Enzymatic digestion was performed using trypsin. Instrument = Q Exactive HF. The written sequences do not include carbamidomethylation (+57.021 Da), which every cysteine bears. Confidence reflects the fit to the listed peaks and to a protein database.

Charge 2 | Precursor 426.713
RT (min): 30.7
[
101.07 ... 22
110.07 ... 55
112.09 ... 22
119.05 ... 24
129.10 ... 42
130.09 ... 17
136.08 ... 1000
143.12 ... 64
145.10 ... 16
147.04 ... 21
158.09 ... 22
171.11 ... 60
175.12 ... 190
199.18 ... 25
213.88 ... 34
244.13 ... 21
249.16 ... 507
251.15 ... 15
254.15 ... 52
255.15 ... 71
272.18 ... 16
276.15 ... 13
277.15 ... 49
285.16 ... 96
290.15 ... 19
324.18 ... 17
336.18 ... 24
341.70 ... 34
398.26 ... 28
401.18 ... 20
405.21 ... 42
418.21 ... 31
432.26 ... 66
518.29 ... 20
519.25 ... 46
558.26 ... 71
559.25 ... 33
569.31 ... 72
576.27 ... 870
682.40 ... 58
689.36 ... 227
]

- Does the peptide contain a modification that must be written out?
  Modifications to report: none.

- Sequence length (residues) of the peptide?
  Peptide length = 7 residues.

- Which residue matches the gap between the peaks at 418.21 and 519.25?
  The residue matching the gap of 101.04 is threonine (T), residue mass 101.05.

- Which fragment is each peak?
  imm Q: 101.07
imm R-NH3: 112.09
imm Y: 136.08
LG-CO internal: 143.12
y1-NH3: 158.09
LG internal: 171.11
y1: 175.12
a2: 249.16
b2: 277.15
y2: 290.15
y6-H2O^2: 336.18
y3-NH3: 401.18
y3: 418.21
y4: 519.25
y5-H2O: 558.26
y5-NH3: 559.25
y5: 576.27
y6: 689.36

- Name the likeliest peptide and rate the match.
  1) YLGTQDR (very high, 99%)

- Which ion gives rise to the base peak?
  m/z 136.08 is imm Y: the immonium ion of tyrosine.

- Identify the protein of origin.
  Zinc finger CCCH-type antiviral protein 1 (Zc3hav1, Q3UPF5), residues 296 to 302.

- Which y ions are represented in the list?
  y1, y2, y3, y4, y5 and y6.